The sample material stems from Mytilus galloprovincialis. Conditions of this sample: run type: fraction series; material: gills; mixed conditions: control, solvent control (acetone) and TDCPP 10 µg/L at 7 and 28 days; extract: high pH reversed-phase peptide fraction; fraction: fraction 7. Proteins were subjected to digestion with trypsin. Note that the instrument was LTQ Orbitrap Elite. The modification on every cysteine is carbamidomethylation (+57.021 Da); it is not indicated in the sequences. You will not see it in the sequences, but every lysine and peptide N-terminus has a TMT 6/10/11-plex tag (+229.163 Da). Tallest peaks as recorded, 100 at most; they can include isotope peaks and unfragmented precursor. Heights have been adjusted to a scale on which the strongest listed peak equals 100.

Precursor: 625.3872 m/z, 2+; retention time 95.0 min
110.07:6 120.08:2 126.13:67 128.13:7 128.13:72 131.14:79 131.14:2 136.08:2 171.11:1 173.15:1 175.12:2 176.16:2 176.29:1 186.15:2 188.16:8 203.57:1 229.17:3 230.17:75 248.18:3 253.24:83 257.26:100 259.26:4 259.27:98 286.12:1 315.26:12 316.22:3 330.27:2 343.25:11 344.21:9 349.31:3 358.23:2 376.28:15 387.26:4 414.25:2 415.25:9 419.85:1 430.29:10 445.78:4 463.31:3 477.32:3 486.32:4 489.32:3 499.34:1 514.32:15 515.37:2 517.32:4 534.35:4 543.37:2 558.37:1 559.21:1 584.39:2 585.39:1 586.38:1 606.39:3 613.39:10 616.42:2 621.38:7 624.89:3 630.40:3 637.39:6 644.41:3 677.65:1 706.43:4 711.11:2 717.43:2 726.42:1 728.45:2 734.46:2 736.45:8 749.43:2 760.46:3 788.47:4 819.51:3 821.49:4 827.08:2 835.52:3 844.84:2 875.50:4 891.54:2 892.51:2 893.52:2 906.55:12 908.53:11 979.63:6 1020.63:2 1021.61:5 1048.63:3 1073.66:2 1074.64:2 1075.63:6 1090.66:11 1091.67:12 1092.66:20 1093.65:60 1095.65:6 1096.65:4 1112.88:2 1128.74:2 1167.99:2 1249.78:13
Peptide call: NAVVFNK
P(correct): 0.90
Modified residues: only the fixed ones
Formula: C52[13C]8H98N12[15N]2O14
Calculated monoisotopic mass: 1248.7596 Da
Precursor mass error: +0.2 ppm
Matched intensity: 41%
Cleavages seen: 6 of 6
Protein: Pre-mRNA-processing factor 19 (MGAL_10B061151, A0A8B6DEU6)
Protein positions: 248-254
Taxon: Mytilus galloprovincialis
Neutral mass: 1248.760 Da
Peak assignments:
* 120.08 = Imm-F
* 126.13 = reporter
* 128.13 = reporter
* 128.13 = reporter
* 131.14 = reporter
* 131.14 = reporter
* 230.17 = cleaved tag
* 316.22 = a1
* 344.21 = b1
* 376.28 = y1
* 387.26 = a2
* 415.25 = b2
* 486.32 = a3
* 514.32 = b3
* 585.39 = a4
* 613.39 = b4
* 637.39 = y3
* 736.45 = y4
* 760.46 = b5
* 835.52 = y5
* 906.55 = y6
* 1249.78 = precursor
Probable second peptide in the scan: LSSLSASK [z=2] - b2 430.29, y2 463.31, b3 517.32, y3 534.35, y4 621.38, b4 630.40, b5 717.43, y5 734.46, b6 788.47, y6 821.49, y7 908.53